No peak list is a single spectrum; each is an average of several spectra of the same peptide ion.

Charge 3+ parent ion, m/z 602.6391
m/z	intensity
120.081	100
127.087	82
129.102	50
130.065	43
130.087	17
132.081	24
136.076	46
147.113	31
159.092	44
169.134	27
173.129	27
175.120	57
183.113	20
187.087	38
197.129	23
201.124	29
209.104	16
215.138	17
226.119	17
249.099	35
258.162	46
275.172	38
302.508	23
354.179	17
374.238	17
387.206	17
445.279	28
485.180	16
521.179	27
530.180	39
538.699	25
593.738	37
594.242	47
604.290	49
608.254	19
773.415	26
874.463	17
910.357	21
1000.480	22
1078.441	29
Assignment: AGGNVEGFVTTDNVAVGAK (90%)
Modifications: none
Chemical formula: C77H124N22O28
Order taken from the database: A1-T10, D12-V14, G17-A18
Annotated peaks:
147.113 y1
275.172 y3
374.238 y4
445.279 y5
773.415 y8
387.206 y8++
874.463 y9
129.102 y1-H2O
130.087 y1-NH3
201.124 y2-NH3
120.081 immonium F

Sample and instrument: In terms of species, the sample is from Escherichia coli. Dissociation method: HCD.